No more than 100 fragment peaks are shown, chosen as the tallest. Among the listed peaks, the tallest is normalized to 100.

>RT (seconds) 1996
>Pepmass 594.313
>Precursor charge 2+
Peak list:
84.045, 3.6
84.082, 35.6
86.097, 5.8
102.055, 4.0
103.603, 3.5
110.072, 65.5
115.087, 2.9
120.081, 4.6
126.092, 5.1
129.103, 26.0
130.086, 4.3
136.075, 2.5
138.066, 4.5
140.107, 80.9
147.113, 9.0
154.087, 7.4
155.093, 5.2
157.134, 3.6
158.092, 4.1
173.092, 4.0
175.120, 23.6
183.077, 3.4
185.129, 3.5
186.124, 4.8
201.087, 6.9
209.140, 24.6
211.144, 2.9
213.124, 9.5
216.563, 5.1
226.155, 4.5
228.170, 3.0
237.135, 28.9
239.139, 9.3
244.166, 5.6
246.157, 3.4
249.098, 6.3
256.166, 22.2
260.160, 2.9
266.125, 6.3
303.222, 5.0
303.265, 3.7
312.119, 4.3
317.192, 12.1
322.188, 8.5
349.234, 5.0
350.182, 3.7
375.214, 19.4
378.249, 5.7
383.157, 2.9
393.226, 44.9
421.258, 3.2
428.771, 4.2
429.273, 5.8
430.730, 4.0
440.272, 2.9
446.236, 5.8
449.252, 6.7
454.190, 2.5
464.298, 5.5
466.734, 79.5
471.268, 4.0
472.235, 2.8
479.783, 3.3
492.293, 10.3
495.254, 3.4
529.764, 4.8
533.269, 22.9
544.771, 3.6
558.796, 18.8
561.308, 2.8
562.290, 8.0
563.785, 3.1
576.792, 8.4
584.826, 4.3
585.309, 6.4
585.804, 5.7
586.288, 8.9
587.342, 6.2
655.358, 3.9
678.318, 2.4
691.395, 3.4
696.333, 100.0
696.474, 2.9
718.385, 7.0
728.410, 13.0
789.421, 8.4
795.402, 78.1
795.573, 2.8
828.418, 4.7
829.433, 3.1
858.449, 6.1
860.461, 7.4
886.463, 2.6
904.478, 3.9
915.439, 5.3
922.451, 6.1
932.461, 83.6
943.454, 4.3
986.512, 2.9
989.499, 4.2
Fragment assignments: 175.120 = y1 +R, 246.157 = y2 +A, 317.192 = y3 +A, 446.236 = y4 +E, 533.269 = y5 +S, 696.333 = y6 +Y, 795.402 = y7 +V, 932.461 = y8 +H, 466.734 = y8^2, 558.796 = y9^2 +K[Propionyl], 256.166 = b2 +AK[Propionyl], 393.226 = b3 +H, 492.293 = b4 +V, 655.358 = b5 +Y, 158.092 = y1-NH3, 678.318 = y6-H2O, 915.439 = y8-NH3, 239.139 = b2-NH3, 375.214 = b3-H2O, 228.170 = a2, 464.298 = a4, 585.309 = prec-H2O^2, 585.804 = prec-NH3^2, 173.092 = internal EA-CO, 183.077 = internal EA-H2O, 201.087 = internal EA, 209.140 = internal HV-CO, 237.135 = internal HV, 322.188 = internal K[Propionyl]H, 421.258 = internal K[Propionyl]HV, 84.045 = E-H2O immonium, 102.055 = E immonium, 110.072 = H immonium, 136.075 = Y immonium
Candidates: {"AK[Propionyl]HVYSEAAR": "90%"}
Modifications: propionylation on K2
Formula: C52H82N16O16
Share of listed intensity explained: 62%
Bonds covered: 9 of 9
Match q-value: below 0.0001
Protein match: N-acetylgalactosamine kinase (GALK2, Q01415)
Neutral mass: 1186.611 Da

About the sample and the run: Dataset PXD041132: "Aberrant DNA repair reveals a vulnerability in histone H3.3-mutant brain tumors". In terms of species, the sample is from Homo sapiens. The proteins were cleaved with trypsin. For these measurements the instrument was Q Exactive HF and fragmentation was done by HCD.